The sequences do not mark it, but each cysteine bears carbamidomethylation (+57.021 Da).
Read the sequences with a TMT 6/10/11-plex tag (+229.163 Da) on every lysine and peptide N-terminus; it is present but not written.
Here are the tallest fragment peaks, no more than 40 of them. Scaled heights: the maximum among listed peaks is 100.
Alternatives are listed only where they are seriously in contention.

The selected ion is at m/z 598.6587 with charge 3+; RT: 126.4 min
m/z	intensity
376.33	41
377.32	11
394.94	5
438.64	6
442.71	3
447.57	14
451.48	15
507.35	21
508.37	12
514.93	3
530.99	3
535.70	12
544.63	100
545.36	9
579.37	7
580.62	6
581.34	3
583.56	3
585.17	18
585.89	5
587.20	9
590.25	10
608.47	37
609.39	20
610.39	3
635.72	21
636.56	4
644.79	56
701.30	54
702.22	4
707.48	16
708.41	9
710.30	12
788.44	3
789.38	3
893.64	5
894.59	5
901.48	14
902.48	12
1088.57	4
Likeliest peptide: GDSGGQGLWVTMK [secure]
Modifications: only the fixed ones
Theoretical neutral mass: 1792.9547 Da
Precursor mass error: -0.3 ppm
Protein: Dedicator of cytokinesis protein 2 (DOCK2, Q92608)
Peak identities:
  376.33 y1
  377.32 y1 isotope
  394.94 b7²⁺
  447.57 y5²⁺
  451.48 b8²⁺
  507.35 y2
  544.63 b9²⁺
  608.47 y3
  644.79 b11²⁺
  707.48 y4
  708.41 y4 isotope
  710.30 b12²⁺
  788.44 b7
  893.64 y5
  901.48 b8

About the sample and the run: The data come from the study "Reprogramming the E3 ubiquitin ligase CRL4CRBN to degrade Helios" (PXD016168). The sample analysed here came from Homo sapiens. Experimental condition: run type: fraction series; strain: Jurkat; material: cells; health: T-cell acute lymphoblastic leukemia cell line; time: 4 hours; tmt channels: vehicle (DMSO) x3, ALV1 1 µM, ALV2 1 µM; fraction: 21. Protein digestion was performed with trypsin. Instrument used: Orbitrap Fusion Lumos. Fragmentation used: CID. Fragment m/z values are accurate only to about 0.5.